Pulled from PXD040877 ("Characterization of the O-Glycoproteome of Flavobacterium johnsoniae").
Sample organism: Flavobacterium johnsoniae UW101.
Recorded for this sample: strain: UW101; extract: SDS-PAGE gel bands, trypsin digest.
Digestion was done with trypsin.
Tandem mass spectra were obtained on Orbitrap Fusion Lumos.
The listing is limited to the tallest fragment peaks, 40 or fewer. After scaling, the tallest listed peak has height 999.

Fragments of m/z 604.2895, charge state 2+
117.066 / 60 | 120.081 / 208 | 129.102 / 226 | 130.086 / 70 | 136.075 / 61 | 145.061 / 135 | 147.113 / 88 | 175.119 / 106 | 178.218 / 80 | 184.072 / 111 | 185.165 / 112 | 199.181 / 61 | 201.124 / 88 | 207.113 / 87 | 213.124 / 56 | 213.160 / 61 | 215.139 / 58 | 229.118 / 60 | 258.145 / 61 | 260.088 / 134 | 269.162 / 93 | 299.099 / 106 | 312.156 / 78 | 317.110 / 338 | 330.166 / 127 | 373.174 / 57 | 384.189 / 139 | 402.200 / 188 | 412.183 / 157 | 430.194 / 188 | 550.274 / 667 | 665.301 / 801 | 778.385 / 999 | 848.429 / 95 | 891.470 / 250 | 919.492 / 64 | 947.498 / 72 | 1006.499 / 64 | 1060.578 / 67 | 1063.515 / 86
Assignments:
- 175.119: y1 +R
- 550.274: y4 +GW[Trp->Kynurenin]Q
- 665.301: y5 +D
- 778.385: y6 +I
- 891.470: y7 +I
- 1006.499: y8 +D
- 1063.515: y9 +G
- 145.061: b2 +GS
- 317.110: b4 +GD
- 430.194: b5 +I
- 184.072: b3-H2O
- 299.099: b4-H2O
- 412.183: b5-H2O
- 117.066: a2
- 402.200: a5
- 201.124: int DI-CO
- 229.118: int DI
- 260.088: int SGD
- 373.174: int SGDI
Potential peptides:
#1 GSGDIIDGW[Trp->Kynurenin]QR, probability 0.85
#2 another sequence or form, probability 0.15
Monoisotopic mass: 1206.5629 Da
Mass error: +1.3 ppm
Share of listed intensity explained: 70%
Bonds covered: 7 of 10
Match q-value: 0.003
From protein: PKD domain containing protein (Fjoh_0604, A5FMD4)
Location: 1176-1186
Protein's organism: Flavobacterium johnsoniae
Residues whose order the peaks leave open: G1-S2, G8-Q10